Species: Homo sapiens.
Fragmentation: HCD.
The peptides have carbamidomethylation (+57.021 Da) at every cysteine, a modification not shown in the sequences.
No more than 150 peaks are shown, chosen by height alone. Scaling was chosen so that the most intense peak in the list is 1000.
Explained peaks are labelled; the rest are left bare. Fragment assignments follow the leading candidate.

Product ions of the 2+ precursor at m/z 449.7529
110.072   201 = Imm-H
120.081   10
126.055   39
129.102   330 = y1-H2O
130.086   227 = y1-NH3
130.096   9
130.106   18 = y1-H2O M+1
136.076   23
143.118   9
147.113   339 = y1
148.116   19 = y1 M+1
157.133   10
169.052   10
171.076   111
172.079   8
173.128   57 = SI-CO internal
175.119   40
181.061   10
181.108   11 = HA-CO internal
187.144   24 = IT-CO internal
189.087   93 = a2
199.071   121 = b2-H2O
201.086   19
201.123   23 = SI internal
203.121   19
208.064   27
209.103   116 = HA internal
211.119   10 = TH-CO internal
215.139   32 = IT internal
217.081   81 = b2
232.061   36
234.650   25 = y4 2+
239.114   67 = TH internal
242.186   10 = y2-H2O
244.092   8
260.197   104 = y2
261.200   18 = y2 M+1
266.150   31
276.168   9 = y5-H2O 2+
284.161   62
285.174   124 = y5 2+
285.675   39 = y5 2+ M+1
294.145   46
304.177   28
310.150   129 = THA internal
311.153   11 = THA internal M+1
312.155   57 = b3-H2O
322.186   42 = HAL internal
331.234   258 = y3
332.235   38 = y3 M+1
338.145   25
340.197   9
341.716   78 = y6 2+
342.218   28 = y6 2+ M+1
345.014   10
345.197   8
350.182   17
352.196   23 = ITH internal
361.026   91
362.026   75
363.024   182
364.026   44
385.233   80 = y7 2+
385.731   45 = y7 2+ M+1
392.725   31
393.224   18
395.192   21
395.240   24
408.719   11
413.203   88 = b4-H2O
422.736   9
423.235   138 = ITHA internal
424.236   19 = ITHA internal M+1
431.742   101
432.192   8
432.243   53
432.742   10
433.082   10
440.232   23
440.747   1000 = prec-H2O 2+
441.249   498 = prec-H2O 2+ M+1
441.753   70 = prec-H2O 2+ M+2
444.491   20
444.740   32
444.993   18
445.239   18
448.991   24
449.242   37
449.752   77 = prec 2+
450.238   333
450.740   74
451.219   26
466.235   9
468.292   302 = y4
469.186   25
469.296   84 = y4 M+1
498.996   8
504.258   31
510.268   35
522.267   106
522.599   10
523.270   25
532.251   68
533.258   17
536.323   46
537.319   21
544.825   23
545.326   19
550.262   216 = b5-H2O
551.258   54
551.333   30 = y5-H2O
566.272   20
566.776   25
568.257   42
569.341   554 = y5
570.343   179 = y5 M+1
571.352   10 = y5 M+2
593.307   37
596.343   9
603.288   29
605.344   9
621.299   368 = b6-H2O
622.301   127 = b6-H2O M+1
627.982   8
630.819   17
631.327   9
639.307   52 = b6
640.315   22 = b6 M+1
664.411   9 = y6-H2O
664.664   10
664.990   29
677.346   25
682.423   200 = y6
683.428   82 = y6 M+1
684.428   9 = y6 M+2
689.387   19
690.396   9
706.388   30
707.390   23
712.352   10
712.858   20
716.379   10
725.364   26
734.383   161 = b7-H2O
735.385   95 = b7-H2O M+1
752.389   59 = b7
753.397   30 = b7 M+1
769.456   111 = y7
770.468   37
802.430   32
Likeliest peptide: ESITHALK (very high)
Chemical formula: C39H67N11O13
Theoretical neutral mass: 897.4920 Da
Precursor mass error: -0.8 ppm
Intensity explained: 72%
Protein match: Adenylyl cyclase-associated protein 1 (CAP1, Q01518)
Residues: 265-272
Organism: Homo sapiens